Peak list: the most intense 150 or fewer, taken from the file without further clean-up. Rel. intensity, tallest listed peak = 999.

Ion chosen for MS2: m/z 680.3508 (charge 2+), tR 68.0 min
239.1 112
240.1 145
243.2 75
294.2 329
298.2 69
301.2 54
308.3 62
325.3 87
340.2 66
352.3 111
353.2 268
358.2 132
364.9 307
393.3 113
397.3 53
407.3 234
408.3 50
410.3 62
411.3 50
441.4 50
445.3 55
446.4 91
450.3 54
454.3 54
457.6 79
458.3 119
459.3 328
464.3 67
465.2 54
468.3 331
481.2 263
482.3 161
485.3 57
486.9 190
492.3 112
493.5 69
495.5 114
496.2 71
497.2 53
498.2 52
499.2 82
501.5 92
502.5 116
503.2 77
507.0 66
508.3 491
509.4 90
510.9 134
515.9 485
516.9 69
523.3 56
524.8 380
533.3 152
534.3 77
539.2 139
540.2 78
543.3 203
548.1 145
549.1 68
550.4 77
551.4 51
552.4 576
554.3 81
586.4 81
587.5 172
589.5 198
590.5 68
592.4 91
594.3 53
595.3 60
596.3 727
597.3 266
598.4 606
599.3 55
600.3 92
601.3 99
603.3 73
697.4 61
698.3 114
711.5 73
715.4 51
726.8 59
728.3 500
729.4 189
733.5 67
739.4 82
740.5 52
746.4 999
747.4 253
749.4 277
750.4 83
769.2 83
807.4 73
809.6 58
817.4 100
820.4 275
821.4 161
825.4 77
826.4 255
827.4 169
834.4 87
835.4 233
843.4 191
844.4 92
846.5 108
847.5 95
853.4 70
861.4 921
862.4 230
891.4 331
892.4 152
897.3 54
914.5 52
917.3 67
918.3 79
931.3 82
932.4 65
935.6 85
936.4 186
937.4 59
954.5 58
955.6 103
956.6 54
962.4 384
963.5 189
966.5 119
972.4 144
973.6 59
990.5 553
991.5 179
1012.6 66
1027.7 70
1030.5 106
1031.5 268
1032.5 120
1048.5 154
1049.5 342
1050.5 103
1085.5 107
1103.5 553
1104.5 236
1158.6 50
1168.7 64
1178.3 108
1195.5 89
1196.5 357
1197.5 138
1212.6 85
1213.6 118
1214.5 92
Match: QQLEDTHTLFK 99%
Molecular formula: C60H94N16O20
Calculated mass: 1358.6830 Da
Precursor mass error: +3.0 ppm
Species: Bdellovibrio bacteriovorus
Neutral mass: 1358.687 Da
Residues whose order the peaks leave open: none
Marked peaks: b2-H2O = 239.1, b2-NH3 = 240.1, y2 = 294.2, b3-NH3 = 353.2, y3 = 407.3, y3 M+1 = 408.3, b4-H2O = 481.2, b4 = 499.2, y4 = 508.3, y4 M+1 = 509.4, y9^2+ = 552.4, b5-H2O = 596.3, b5-H2O M+1 = 597.3, b6-H2O = 697.4, b6 = 715.4, y6 = 746.4, y6 M+1 = 747.4, b7-H2O = 834.4, b7-NH3 = 835.4, y7-H2O = 843.4, y7 = 861.4, y7 M+1 = 862.4, b8-NH3 = 936.4, b8-NH3 M+1 = 937.4, y8-H2O = 972.4, y8-H2O M+1 = 973.6, y8 = 990.5, y8 M+1 = 991.5, b9-H2O = 1048.5, b9-NH3 = 1049.5, b9-NH3 M+1 = 1050.5, y9-H2O = 1085.5, y9 = 1103.5, y9 M+1 = 1104.5, b10-NH3 = 1196.5, b10-NH3 M+1 = 1197.5, b10 = 1213.6, b10 M+1 = 1214.5

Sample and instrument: Sample conditions: organism: Bdellovibrio bacteriovorus; material: cells; extract: sucrose gradient top fraction (soluble cytosolic proteins); method: LTQ Orbitrap Velos, CID, 120 min stepped gradient. enzyme=trypsin. Ions fragmented via CID. The fragment scans are low resolution (about ±0.5 m/z).